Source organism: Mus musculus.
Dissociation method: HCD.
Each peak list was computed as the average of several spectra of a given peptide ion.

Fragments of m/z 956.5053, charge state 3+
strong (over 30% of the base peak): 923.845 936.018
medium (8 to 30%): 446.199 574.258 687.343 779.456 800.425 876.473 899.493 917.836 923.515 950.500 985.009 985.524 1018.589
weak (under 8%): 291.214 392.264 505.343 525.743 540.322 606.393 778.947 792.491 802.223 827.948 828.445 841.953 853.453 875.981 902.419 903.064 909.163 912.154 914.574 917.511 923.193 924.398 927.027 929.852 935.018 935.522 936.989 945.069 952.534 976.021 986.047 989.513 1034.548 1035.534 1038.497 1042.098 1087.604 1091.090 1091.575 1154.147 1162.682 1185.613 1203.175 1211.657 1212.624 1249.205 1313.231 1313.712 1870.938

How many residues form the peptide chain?
22 residues.

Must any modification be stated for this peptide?
Yes, an iTRAQ 4-plex tag on the N-terminus, an iTRAQ 4-plex tag on K13, phosphorylation on S14 and an iTRAQ 4-plex tag on K22.

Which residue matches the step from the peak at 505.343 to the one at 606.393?
gap=101.050; residue=threonine (T); residue mass=101.048

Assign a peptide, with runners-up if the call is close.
{"[+144.1021]-EGDQLIVPSEPTK[+144.1021]S[+79.9663]PESVTLTK[+144.1021]": "99%"}

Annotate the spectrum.
y1	291.214
y2	392.264
b3	446.199
y3	505.343
b4	574.258
y4	606.393
b5	687.343
y12-H3PO4++	779.456
y6	792.491
b6	800.425
y12++	828.445
b14-H3PO4++	876.473
b7	899.493
prec-H3PO4+++	923.845
y15-H3PO4++	936.018
prec-H2O+++	950.500
y15++	985.009
y15++ 13C	985.524
b16-H3PO4++	989.513
y8	1018.589
y16++	1034.548
y17-H3PO4++	1042.098
y9-H3PO4	1087.604
y17++	1091.090
y17++ 13C	1091.575
y19++	1211.657
b10	1212.624

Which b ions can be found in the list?
b3, b4, b5, b6, b7 and b10.